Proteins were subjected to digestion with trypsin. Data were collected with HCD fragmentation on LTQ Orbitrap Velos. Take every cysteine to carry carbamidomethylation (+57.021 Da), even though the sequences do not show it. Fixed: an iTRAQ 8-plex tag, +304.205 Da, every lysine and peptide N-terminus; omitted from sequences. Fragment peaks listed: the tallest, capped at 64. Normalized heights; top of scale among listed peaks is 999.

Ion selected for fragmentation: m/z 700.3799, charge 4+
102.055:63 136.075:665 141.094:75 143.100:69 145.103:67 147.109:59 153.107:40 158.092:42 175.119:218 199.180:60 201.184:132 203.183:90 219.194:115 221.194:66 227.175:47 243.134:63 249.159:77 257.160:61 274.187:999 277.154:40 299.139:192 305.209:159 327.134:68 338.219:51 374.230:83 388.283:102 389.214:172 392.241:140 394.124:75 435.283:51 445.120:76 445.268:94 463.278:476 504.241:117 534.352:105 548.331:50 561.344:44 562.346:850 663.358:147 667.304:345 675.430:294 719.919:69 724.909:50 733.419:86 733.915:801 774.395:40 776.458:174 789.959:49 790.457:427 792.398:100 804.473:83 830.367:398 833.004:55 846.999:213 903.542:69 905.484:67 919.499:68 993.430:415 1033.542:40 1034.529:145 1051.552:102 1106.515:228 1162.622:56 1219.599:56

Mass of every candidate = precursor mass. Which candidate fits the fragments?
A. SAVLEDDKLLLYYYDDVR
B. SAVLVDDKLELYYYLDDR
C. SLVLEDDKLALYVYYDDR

Candidate A: SAVLEDDKLLLYYYDDVR.

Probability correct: 99%
Fragment assignments: 102.055 is imm. E; 136.075 is imm. Y; 158.092 is y1-NH3; 175.119 is y1; 199.180 is int LL-CO; 227.175 is int LL; 243.134 is int LE; 249.159 is int LY-CO; 257.160 is y2-NH3; 274.187 is y2; 277.154 is int LY; 299.139 is int YY-CO; 305.209 is whole tag; 327.134 is int YY; 389.214 is y3; 392.241 is b1; 394.124 is int YDD; 435.283 is a2; 445.268 is b2-H2O; 463.278 is b2; 504.241 is y4; 534.352 is a3; 548.331 is int DK; 562.346 is b3; 663.358 is int DDK; 667.304 is y5; 675.430 is b4; 724.909 is b8-H2O 2+; 733.915 is b8 2+; 790.457 is b9 2+; 792.398 is int EDDK; 804.473 is b5; 830.367 is y6; 846.999 is b10 2+; 903.542 is b11 2+; 919.499 is b6; 993.430 is y7; 1034.529 is b7; 1106.515 is y8; 1219.599 is y9